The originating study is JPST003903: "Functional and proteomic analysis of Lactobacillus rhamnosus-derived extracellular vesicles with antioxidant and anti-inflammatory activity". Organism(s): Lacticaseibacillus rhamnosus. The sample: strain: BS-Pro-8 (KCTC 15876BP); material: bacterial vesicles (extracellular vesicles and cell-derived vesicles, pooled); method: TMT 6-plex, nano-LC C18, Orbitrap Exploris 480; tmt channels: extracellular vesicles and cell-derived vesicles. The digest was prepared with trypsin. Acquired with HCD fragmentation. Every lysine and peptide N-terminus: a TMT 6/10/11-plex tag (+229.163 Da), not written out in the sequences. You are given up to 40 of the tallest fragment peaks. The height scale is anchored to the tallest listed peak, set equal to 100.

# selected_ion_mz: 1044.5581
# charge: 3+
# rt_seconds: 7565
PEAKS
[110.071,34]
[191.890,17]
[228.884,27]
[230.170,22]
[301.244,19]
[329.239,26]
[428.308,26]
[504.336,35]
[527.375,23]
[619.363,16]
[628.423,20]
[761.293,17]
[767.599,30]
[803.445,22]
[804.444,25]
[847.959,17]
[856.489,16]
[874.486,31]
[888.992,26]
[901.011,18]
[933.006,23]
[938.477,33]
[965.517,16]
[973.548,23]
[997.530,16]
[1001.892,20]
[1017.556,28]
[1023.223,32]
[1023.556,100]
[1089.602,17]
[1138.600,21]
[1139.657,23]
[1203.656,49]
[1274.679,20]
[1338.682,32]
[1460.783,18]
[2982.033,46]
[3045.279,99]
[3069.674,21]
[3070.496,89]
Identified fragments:
ion	m/z
H immonium	110.071
cleaved tag	230.170
a1	301.244
b1	329.239
b2	428.308
y3	504.336
b3	527.375
y4	619.363
b4	628.423
y6-CH4SO	803.445
b14²⁺	804.444
b15²⁺	847.959
y7-CH4SO	874.486
b17²⁺	933.006
y7	938.477
y8-CH4SO	973.548
b18²⁺	997.530
parent-CH4SO³⁺	1023.223
parent-CH4SO³⁺ isotope	1023.556
y9	1138.600
b10-CH4SO	1139.657
b10	1203.656
y11-CH4SO	1274.679
y11	1338.682
y13-CH4SO	1460.783
Call: VVVTGM[Oxidation]GTVNPLGHSVAETVATM[Oxidation]DAGK
How sure: 99%
Modifications: oxidation on M6 and oxidation on M23 | Molecular formula: C128[13C]8H229N33[15N]2O44S2 | Monoisotopic mass: 3130.6408 Da | Cleavages seen: 13 of 26 | Observed mass: 3130.652 Da | Order taken from the database: G5-N10, P11-H14, T19-V20, A21-M23, A25-K27